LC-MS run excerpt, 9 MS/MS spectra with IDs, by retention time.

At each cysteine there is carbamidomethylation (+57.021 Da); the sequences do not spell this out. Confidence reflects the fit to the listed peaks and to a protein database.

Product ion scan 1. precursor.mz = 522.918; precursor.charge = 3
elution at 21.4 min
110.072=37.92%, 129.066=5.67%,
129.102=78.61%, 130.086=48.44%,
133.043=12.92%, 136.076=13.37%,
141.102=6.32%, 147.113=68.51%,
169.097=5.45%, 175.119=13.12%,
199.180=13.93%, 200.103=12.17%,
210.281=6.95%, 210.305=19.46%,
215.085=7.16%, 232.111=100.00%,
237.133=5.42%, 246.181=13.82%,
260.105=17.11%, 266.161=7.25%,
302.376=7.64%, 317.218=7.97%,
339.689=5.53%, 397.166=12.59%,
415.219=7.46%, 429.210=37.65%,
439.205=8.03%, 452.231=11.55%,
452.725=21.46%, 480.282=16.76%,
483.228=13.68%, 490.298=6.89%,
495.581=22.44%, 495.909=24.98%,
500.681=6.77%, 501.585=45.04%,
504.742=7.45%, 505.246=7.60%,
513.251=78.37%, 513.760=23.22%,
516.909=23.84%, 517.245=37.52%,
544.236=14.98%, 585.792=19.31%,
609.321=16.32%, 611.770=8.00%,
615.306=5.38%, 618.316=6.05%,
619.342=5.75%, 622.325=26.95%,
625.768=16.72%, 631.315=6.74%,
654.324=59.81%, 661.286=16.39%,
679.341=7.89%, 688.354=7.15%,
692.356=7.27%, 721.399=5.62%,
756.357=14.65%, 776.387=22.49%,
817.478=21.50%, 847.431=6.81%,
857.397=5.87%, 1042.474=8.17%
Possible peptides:
1. CVHKATNM[+15.9949]EYAVK (confidence 99%)
Elemental formula: C66H107N19O21S2
Intensity explained: 60%
Fragment assignments:
110.072: immonium H
129.102: y1-H2O
130.086: y1-NH3
133.043: a1
136.076: immonium Y
147.113: y1
232.111: a2
237.133: int(VH)
246.181: y2
260.105: b2
266.161: int(HK)
317.218: y3
397.166: b3
480.282: y4
501.585: precursor-CH4SO^3+
516.909: precursor-H2O^3+
517.245: precursor-NH3^3+
544.236: b9^2+
585.792: y10^2+
609.321: y5
622.325: y11-CH4SO^2+
625.768: b10^2+
654.324: y11^2+
661.286: b11^2+
692.356: y6-CH4SO
756.357: y6

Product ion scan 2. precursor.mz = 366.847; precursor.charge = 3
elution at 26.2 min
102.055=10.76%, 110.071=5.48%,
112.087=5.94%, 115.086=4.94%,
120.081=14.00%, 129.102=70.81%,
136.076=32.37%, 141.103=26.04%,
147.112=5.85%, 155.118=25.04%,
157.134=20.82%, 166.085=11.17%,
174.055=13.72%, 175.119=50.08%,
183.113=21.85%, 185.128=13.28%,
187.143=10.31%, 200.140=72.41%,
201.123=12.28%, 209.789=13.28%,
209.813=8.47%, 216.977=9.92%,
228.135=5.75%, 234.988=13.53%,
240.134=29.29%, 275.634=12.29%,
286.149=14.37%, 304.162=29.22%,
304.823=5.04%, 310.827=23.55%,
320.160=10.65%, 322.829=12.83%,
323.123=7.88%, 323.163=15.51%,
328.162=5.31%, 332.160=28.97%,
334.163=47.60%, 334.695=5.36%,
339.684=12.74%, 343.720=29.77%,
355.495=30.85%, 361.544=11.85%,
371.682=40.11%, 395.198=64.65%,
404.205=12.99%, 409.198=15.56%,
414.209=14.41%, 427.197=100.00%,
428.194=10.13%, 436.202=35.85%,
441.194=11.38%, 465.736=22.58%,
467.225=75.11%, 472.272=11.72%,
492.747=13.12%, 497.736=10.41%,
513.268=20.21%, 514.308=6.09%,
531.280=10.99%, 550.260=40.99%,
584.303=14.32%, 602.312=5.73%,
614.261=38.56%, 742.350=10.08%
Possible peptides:
1. NIEKM[+15.9949]YER (confidence 99%)
Elemental formula: C46H75N13O16S
Intensity explained: 43%
Fragment assignments:
102.055: immonium E
112.087: immonium R-NH3
136.076: immonium Y
175.119: y1
200.140: a2
228.135: b2
286.149: y2-H2O
304.162: y2
339.684: y5-CH4SO^2+
371.682: y5^2+
404.205: y6-CH4SO^2+
427.197: y6-H2O^2+
436.202: y6^2+
467.225: y3
492.747: y7^2+
550.260: y4-CH4SO
614.261: y4
742.350: y5

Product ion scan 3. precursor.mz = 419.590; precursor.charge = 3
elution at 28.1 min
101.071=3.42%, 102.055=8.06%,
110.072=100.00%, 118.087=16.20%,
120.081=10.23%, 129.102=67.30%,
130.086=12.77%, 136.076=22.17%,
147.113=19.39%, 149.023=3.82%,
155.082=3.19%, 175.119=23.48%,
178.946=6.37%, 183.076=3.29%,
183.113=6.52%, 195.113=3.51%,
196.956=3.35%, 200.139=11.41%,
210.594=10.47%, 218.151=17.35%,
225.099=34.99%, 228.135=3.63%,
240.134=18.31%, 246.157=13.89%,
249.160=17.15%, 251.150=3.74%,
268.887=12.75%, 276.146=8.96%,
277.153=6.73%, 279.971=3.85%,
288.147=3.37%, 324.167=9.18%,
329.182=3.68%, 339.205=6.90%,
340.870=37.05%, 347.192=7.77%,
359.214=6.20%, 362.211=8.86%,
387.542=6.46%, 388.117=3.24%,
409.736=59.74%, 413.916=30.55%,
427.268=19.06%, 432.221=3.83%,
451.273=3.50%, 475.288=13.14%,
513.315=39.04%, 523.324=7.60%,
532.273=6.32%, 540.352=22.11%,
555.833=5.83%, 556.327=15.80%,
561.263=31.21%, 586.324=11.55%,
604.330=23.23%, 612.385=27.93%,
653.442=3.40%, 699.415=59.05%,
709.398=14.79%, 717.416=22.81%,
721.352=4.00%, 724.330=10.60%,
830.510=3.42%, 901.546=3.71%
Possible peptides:
1. KQVAIIEKEAK (confidence 99%)
Elemental formula: C56H101N15O17
Intensity explained: 43%
Fragment assignments:
101.071: immonium Q
102.055: immonium E
120.081: b2-H2O^2+
129.102: y1-H2O
130.086: y1-NH3
147.113: y1
200.139: y2-H2O
218.151: y2
240.134: b2-NH3
329.182: y3-H2O
339.205: b3-NH3
347.192: y3
359.214: y6^2+
413.916: precursor-NH3^3+
427.268: b4
451.273: y8^2+
475.288: y4
523.324: b5-NH3
540.352: b5
555.833: b10^2+
556.327: y10-NH3^2+
586.324: y5-H2O
604.330: y5
653.442: b6
699.415: y6-H2O
717.416: y6
830.510: y7
901.546: y8

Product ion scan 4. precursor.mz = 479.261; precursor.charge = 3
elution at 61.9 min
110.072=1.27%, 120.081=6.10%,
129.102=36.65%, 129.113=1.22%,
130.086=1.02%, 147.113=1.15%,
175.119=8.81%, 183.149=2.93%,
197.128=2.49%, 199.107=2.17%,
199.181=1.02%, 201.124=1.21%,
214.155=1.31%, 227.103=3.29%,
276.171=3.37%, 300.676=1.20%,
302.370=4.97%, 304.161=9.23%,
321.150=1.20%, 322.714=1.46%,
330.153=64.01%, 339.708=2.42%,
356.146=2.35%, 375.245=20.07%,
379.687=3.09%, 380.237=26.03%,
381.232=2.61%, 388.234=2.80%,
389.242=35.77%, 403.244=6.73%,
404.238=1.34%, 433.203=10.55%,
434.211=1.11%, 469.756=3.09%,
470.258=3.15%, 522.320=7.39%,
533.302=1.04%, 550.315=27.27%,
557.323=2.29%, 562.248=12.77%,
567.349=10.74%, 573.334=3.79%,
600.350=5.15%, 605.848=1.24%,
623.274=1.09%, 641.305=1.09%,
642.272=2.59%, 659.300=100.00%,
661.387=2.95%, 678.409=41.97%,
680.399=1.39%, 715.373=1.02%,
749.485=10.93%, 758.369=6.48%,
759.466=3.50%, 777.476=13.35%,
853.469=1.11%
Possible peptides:
1. RFVFKVPEEER (confidence 99%)
Elemental formula: C66H102N18O18
Intensity explained: 78%
Fragment assignments:
120.081: immonium F
129.113: a1
175.119: y1
197.128: int(VP)
199.107: int(PE-CO)
227.103: int(PE)
276.171: int(FK)
304.161: y2
321.150: y5-H2O^2+
330.153: y5^2+
339.708: b5^2+
356.146: int(PEE)
379.687: y6^2+
380.237: b6-H2O^2+
389.242: b6^2+
403.244: b3
433.203: y3
522.320: a4
550.315: b4
562.248: y4
642.272: y5-NH3
659.300: y5
661.387: b5-NH3
678.409: b5
749.485: a6
758.369: y6
759.466: b6-H2O
777.476: b6

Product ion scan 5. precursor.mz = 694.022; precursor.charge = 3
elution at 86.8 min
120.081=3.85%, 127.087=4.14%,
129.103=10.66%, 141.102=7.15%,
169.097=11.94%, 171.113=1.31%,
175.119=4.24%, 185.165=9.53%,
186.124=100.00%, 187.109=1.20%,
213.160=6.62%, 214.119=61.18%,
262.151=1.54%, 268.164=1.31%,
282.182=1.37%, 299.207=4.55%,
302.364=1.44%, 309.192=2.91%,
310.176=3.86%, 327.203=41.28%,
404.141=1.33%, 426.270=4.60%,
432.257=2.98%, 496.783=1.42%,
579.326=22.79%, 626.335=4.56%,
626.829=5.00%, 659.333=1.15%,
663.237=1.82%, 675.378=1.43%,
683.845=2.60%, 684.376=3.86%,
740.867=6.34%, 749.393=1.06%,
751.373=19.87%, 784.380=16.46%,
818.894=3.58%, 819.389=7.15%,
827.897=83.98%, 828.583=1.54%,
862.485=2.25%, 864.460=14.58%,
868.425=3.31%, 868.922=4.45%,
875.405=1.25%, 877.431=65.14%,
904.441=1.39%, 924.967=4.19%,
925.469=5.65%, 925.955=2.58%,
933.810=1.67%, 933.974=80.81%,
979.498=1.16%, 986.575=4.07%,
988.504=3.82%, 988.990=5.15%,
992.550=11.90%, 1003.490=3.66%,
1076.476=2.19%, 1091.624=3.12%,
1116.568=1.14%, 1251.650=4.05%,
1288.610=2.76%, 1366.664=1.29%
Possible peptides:
1. NVLVSSNDCVKLGDFGLSR (confidence 99%)
Elemental formula: C88H146N26O30S
Intensity explained: 89%
Fragment assignments:
120.081: immonium F
169.097: int(VS-H2O)
171.113: int(LG)
175.119: y1
185.165: int(VL-CO)
186.124: a2
187.109: int(VS)
213.160: int(VL)
214.119: b2
262.151: y2
299.207: a3
309.192: b3-H2O
310.176: b3-NH3
327.203: b3
404.141: int(SSND)
426.270: b4
432.257: y4
496.783: y9^2+
579.326: y5
626.335: y11^2+
683.845: y12^2+
740.867: y13^2+
751.373: y7
784.380: y14^2+
818.894: y15-H2O^2+
819.389: y15-NH3^2+
827.897: y15^2+
864.460: y8
868.425: y16-H2O^2+
868.922: y16-NH3^2+
877.431: y16^2+
924.967: y17-H2O^2+
925.469: y17-H2O^2+ M+1
933.974: y17^2+
992.550: y9
1091.624: y10
1251.650: y11

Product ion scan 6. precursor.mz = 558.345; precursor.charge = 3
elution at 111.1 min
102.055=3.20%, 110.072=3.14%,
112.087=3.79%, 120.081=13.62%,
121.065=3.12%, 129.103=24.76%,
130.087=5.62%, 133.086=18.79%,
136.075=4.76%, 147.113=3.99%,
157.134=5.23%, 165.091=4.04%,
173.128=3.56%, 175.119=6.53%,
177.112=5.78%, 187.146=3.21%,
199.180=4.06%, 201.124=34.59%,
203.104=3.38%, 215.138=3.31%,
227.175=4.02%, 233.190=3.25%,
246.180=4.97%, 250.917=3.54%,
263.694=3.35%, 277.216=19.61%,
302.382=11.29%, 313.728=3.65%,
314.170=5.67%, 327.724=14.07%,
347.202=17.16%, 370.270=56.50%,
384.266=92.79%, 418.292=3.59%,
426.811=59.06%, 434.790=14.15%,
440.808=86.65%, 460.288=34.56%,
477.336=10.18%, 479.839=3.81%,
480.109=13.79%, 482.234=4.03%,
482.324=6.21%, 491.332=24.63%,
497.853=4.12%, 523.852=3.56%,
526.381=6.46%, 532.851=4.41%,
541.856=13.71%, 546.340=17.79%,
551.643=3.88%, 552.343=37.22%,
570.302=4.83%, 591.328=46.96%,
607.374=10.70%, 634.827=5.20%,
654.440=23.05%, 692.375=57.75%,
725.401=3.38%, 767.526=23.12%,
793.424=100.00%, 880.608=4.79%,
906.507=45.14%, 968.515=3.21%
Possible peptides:
1. RKLKGAILTTMLATR (confidence 99%)
Elemental formula: C73H137N23O19S
Intensity explained: 63%
Fragment assignments:
112.087: immonium R-NH3
175.119: y1
187.146: int(LT-CO)
199.180: int(IL-CO)
203.104: int(TT)
215.138: int(LT)
227.175: int(IL)
263.694: b4^2+
327.724: b6^2+
347.202: y3
384.266: b7^2+
440.808: b8^2+
460.288: y4
482.324: b9-H2O^2+
491.332: b9^2+
526.381: b4
532.851: b10-H2O^2+
541.856: b10^2+
552.343: precursor-H2O^3+
591.328: y5
607.374: b11^2+
654.440: b6
692.375: y6
767.526: b7
793.424: y7
880.608: b8
906.507: y8

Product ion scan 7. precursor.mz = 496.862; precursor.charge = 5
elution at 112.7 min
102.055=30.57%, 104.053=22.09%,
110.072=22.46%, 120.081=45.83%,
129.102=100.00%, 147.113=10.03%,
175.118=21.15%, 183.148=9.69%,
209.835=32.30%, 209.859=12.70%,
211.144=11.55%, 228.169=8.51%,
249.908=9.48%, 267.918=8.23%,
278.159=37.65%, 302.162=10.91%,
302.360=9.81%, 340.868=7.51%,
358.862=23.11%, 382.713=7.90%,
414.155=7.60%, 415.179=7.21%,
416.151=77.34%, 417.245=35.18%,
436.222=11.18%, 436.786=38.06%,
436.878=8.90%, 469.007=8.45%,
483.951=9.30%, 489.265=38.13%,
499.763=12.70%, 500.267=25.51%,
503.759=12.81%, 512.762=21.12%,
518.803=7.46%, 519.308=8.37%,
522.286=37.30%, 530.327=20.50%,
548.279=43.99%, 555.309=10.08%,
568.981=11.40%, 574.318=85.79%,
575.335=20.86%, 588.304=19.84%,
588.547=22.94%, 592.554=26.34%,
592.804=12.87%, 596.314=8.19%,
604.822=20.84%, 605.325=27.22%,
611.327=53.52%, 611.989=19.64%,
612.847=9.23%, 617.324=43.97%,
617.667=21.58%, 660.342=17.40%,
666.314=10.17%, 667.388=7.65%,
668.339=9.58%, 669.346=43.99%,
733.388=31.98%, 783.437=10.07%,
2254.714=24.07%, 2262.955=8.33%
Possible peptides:
1. LKEEMEGVVKELAENNHILER (confidence 99%)
Elemental formula: C106H178N30O36S
Intensity explained: 43%
Fragment assignments:
102.055: immonium E
104.053: immonium M
110.072: immonium H
175.118: y1
417.245: y3
489.265: y12^3+
500.267: b4
503.759: y8-H2O^2+
512.762: y8^2+
522.286: y13^3+
530.327: y4
548.279: y9^2+
555.309: y14^3+
574.318: y15^3+
596.314: y10-NH3^2+
604.822: y10^2+
605.325: y10^2+ M+1
617.324: y16^3+
660.342: y11-H2O^2+
667.388: y5
669.346: y11^2+
733.388: y12^2+

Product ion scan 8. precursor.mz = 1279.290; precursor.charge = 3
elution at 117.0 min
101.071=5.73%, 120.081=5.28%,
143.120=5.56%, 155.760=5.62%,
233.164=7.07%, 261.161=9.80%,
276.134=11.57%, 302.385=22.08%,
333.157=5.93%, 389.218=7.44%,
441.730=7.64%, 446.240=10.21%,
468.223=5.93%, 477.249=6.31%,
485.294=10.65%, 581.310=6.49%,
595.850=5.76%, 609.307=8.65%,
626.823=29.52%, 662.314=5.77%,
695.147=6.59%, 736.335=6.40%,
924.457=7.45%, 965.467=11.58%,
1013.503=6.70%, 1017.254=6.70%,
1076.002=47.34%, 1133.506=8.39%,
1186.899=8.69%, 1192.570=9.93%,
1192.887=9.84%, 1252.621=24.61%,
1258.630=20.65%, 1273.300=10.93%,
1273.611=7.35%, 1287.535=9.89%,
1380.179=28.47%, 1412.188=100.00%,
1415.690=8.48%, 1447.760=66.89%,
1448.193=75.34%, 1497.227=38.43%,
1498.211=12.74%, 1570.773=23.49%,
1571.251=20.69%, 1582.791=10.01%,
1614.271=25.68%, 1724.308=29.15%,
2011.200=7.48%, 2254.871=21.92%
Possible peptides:
1. IFQGYSFVAPSILFDHNNAVM[+15.9949]TDGLEAPGAGDRPGR (confidence 90%)
Elemental formula: C170H255N47O53S
Intensity explained: 59%
Fragment assignments:
101.071: immonium Q
120.081: immonium F
233.164: a2
261.161: b2
276.134: int(FQ)
333.157: int(FQG)
389.218: b3
441.730: y9^2+
446.240: b4
477.249: y10^2+
485.294: y4
581.310: a5
609.307: b5
626.823: y13^2+
924.457: b8-H2O
1013.503: b9
1076.002: y21^2+
1133.506: y22^2+
1192.570: y34^3+
1252.621: y13
1273.300: precursor-H2O^3+
1273.611: precursor-NH3^3+
1380.179: y27-CH4SO^2+
1412.188: y27^2+
1497.227: y29^2+
1570.773: y30^2+
1614.271: y31^2+
1724.308: y33^2+

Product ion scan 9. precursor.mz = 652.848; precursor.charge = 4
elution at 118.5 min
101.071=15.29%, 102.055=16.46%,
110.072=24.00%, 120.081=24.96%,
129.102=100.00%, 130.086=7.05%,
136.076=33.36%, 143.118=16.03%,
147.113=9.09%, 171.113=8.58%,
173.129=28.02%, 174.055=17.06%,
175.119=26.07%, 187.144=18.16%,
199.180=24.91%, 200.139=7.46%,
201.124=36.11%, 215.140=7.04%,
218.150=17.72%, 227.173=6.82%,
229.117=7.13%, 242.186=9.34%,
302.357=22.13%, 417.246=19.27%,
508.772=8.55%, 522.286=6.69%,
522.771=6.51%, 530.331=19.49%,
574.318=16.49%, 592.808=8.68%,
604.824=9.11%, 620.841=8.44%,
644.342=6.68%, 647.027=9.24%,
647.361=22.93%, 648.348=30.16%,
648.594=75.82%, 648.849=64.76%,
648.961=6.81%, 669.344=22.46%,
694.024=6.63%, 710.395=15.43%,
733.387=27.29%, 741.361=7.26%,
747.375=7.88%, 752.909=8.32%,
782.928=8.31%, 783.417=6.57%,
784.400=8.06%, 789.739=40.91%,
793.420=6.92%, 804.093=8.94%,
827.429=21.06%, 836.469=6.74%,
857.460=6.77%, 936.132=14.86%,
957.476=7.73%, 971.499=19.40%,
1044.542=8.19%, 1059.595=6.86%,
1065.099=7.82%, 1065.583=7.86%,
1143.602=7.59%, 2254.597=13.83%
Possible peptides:
1. KLKEEMEGVVKELAENNHILER (confidence 99%)
Elemental formula: C112H190N32O37S
Intensity explained: 44%
Fragment assignments:
102.055: immonium E
110.072: immonium H
175.119: y1
242.186: b2
417.246: y3
522.286: y13^3+
522.771: b9^2+
530.331: y4
574.318: y15^3+
604.824: y10^2+
648.348: precursor-H2O^4+
648.594: precursor-NH3^4+
648.849: precursor-NH3^4+ M+1
669.344: y11^2+
733.387: y12^2+
782.928: y13^2+
789.739: y20^3+
827.429: y21^3+
857.460: b15^2+
971.499: b17^2+
1044.542: b9
1143.602: b10

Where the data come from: Sampled organism(s): Homo sapiens. Experimental condition: material: cultured breast cancer cells. The proteins underwent trypsin digestion. The fragmentation method was HCD.